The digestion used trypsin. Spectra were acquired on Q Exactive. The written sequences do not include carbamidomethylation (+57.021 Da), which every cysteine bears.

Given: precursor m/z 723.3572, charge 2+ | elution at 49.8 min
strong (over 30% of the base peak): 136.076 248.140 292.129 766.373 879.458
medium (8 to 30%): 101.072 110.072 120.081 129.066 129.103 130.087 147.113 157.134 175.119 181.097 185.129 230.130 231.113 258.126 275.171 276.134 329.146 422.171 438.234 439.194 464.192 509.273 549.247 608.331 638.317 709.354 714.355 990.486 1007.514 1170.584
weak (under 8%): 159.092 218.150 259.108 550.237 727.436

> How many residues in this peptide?
Residue count: 13.

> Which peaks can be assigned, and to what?
147.113: y1, 218.150: y2, 275.171: y3, 438.234: y4, 509.273: y5, 638.317: y6, 709.354: y7, 766.373: y8, 879.458: y9, 1007.514: y10, 1170.584: y11, 276.134: b2, 439.194: b3, 129.103: y1-H2O, 130.087: y1-NH3, 258.126: b2-H2O, 259.108: b2-NH3, 422.171: b3-NH3, 549.247: b4-H2O, 101.072: a1, 248.140: a2, 714.355: prec-H2O^2, 129.066: internal-GA, 292.129: internal-YQ, 329.146: internal-GAEA, 120.081: Imm-F, 136.076: Imm-Y

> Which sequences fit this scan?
{"QFYQIGAEAYGAK": "99%"}

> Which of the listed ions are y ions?
y1, y2, y3, y4, y5, y6, y7, y8, y9, y10 and y11.

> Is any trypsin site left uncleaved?
No site was missed.

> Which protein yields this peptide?
Histidine--tRNA ligase (hisS, Q1D613), residues 125 to 137.